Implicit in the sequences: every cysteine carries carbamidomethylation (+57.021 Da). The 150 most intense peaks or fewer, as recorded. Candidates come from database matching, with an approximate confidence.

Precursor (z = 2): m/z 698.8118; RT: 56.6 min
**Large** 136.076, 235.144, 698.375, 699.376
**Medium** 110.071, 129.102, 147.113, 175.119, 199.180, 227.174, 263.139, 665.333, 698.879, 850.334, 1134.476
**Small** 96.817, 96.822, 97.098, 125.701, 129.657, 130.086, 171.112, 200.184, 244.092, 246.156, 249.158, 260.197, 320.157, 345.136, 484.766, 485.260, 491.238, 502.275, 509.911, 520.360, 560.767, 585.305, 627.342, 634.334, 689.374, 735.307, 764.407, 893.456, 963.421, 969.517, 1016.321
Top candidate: YVGNIDEDGVCR
Estimated confidence: 0.99
PTMs: only the fixed ones | Formula: C57H89N17O22S | Mass error: +0.1 ppm | Share of listed intensity explained: 32% | Cleavages seen: 7 of 11 | Protein: Bifunctional aspartokinase/homoserine dehydrogenase 1 (thrA, P00561) | Observed mass: 1395.609 Da | Residues whose order the peaks leave open: Y1-V2, N4-I5, E7-D8, V10-C11
Assignments: Y immonium = 136.076; y1 = 175.119; a2 = 235.144; b2 = 263.139; b3 = 320.157; y4 = 491.238; y6 = 735.307; y7 = 850.334; b9 = 963.421; y10 = 1134.476

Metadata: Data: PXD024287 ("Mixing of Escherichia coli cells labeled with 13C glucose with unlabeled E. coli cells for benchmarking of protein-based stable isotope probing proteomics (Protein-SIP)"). Sampled organism(s): Escherichia coli. The sample: strain: K-12; material: cell pellet; medium: M9 minimal medium with glucose. The sample was digested using trypsin. Instrument used: Q Exactive Plus. Fragmentation used: HCD.